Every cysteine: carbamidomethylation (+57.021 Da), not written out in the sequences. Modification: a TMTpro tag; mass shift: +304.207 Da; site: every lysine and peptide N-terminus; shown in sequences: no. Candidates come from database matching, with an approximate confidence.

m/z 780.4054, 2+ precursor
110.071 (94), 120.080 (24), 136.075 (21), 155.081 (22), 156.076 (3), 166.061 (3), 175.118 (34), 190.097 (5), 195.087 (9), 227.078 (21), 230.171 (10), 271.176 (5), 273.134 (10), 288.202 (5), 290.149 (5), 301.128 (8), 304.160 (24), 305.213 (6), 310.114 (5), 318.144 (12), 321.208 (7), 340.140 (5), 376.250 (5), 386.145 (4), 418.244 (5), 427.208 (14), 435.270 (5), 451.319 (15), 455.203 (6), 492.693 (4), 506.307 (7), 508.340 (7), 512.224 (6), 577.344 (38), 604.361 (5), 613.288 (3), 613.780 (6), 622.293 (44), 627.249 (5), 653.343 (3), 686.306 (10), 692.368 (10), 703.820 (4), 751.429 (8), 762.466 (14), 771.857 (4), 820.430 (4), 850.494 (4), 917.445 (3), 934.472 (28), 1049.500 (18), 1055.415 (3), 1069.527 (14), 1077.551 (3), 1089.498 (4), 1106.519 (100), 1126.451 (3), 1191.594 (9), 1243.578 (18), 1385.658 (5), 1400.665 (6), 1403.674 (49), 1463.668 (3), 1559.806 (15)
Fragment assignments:
imm F	120.080
y1	175.118
y2	304.160
tag ion	305.213
b1	376.250
b3	604.361
b4	751.429
b5	850.494
y9	1069.527
precursor	1559.806
Call: ADLFVFGSDER
ID confidence: high, 90%
Other possibilities: none close
Molecular formula: C64[13C]7H107N15[15N]2O22 | Mass error: +0.7 ppm | Bond coverage: 7 of 10 | Precursor neutral mass: 1558.796 Da

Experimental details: Enzyme: trypsin. Source instrument: Orbitrap Exploris 480. Fragment m/z values are singly charged equivalents where a charge could be assigned, and as recorded otherwise.